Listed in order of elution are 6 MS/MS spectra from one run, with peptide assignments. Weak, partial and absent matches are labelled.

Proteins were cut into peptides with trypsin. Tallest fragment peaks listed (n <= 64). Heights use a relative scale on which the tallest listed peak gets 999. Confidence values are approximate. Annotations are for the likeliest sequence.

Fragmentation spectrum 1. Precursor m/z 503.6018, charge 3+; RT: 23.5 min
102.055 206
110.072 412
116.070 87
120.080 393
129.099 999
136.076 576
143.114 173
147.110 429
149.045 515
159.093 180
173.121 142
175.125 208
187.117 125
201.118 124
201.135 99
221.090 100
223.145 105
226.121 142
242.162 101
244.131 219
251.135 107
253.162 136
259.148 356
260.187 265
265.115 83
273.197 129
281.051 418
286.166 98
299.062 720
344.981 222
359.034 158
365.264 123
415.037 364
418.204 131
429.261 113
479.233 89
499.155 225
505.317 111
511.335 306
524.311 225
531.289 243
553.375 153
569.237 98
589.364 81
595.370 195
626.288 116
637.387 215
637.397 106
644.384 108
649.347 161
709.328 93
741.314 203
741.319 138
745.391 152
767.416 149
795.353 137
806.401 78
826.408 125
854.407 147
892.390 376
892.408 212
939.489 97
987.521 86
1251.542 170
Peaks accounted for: y3 = 418.204 | y4 = 531.289 | y5 = 644.384 | a1 = 102.055 | immonium H = 110.072
ID: EHVAIANELIENR as its M+1 isotope [35%]

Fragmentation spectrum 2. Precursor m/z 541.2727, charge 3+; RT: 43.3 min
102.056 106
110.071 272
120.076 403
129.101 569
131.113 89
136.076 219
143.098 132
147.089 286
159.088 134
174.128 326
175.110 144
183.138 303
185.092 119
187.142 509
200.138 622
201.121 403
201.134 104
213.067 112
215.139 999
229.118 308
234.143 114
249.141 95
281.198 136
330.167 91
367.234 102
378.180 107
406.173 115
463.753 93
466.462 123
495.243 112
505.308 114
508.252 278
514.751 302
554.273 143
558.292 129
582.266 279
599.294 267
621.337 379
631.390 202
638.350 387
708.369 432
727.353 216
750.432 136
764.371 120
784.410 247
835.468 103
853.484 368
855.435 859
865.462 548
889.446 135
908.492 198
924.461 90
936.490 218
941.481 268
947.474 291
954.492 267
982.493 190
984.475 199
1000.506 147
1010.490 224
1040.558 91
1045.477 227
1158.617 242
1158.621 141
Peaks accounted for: y5 = 599.294 | y6 = 727.353 | y8 = 941.481 | y9 = 1040.558 | b5 = 582.266 | y3-NH3 = 378.180 | y8-NH3 = 924.461 | b7-H2O = 764.371 | a5 = 554.273 | immonium E = 102.056 | immonium H = 110.071 | immonium Y = 136.076
ID: PAEFHVTLQGFGYR [60%]

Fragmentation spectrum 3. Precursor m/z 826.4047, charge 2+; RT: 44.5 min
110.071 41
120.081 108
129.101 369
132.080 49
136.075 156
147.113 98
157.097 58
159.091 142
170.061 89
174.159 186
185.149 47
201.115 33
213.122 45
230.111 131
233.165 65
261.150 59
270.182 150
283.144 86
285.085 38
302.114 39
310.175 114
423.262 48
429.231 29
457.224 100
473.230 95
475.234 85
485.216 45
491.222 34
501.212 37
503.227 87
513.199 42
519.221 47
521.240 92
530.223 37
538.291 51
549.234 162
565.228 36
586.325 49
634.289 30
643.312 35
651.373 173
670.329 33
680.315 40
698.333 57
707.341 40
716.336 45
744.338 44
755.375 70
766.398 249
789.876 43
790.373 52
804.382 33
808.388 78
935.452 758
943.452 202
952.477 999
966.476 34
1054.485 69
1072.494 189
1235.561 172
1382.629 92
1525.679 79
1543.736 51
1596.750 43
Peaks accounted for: y1 = 147.113 | y2 = 310.175 | y4 = 586.325 | y8 = 943.452 | y9 = 1072.494 | y10 = 1235.561 | y11 = 1382.629 | b2 = 157.097 | b3 = 270.182 | y9-H2O = 1054.485 | a2 = 129.101 | immonium F = 120.081 | immonium Y = 136.075
ID: GVIFYEN[+0.9840]GGQLYYK [95%]

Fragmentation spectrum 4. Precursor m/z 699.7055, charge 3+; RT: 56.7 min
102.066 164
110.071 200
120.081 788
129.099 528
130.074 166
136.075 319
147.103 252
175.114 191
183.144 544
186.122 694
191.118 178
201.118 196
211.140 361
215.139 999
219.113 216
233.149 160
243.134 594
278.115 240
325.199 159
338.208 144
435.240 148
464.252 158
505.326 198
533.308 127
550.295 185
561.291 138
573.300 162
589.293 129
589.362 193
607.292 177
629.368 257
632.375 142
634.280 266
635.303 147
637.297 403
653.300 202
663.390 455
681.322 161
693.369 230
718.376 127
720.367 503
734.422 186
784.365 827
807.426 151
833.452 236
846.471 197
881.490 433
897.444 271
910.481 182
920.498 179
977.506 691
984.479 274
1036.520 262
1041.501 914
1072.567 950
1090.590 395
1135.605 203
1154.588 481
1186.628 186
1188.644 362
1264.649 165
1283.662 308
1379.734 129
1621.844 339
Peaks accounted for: y3^2 = 191.118 | y6 = 693.369 | y7 = 807.426 | y9 = 1036.520 | y10 = 1135.605 | y11 = 1264.649 | y14 = 1621.844 | a2 = 186.122 | immonium H = 110.071 | immonium F = 120.081
ID: NVFLPLFEVTQNPQSHPK as its M+2 isotope [65%]

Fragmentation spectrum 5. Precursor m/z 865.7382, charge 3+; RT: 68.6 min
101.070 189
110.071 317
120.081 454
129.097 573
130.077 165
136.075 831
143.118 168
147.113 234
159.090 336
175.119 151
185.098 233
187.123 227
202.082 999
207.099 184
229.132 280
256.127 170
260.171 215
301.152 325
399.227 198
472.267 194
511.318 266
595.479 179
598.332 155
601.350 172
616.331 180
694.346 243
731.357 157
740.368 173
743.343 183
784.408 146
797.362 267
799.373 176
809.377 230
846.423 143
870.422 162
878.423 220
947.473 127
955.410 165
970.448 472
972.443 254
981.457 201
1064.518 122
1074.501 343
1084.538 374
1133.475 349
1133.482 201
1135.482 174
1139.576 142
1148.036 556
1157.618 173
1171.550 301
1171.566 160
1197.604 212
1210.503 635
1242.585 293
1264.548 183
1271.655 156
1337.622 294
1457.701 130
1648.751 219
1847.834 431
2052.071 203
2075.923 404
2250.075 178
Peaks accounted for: y1 = 175.119 | y5 = 694.346 | y6 = 809.377 | y10 = 1210.503 | y12^2 = 743.343 | y13 = 1648.751 | y16^2 = 981.457 | y18^2 = 1074.501 | y19^2 = 1148.036 | b2 = 202.082 | b3 = 301.152 | b9 = 947.473 | y9-H2O = 1135.482 | y16-H2O^2 = 972.443 | immonium F = 120.081 | immonium Y = 136.075
ID: SNVFADLSLYFKGN[+0.9840]NDDNEYLR [45%]; alternatively SNVFADLSLYFKGNN[+0.9840]DDNEYLR [40%]
Same sequence; the site is what is uncertain.

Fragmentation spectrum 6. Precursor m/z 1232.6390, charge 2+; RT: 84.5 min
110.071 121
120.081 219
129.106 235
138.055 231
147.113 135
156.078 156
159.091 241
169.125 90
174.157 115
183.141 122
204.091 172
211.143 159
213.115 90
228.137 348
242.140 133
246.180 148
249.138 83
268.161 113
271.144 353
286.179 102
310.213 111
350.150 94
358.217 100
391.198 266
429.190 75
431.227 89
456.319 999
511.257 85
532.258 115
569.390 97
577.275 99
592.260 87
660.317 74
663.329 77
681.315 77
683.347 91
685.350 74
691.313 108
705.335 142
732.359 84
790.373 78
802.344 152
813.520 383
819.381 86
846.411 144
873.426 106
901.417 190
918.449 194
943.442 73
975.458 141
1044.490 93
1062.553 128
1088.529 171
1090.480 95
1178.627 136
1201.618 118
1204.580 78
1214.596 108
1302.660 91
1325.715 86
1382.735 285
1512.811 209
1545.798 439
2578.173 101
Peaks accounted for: y1 = 147.113 | y2 = 246.180 | y4 = 456.319 | y7 = 813.520 | y10 = 1178.627 | y11 = 1325.715 | y12 = 1382.735 | y13 = 1545.798 | b2 = 228.137 | b3 = 391.198 | b4 = 577.275 | b5 = 705.335 | b6 = 819.381 | b7 = 918.449 | y12-NH3^2 = 683.347 | b6-NH3 = 802.344 | b7-NH3 = 901.417 | internal-IP = 211.143 | internal-PLV = 310.213 | internal-YW = 350.150 | internal-WQN = 429.190 | immonium F = 120.081 | immonium W = 159.091
ID: LNYWQNVYGFDYSPFIPLVK as its M+1 isotope [90%]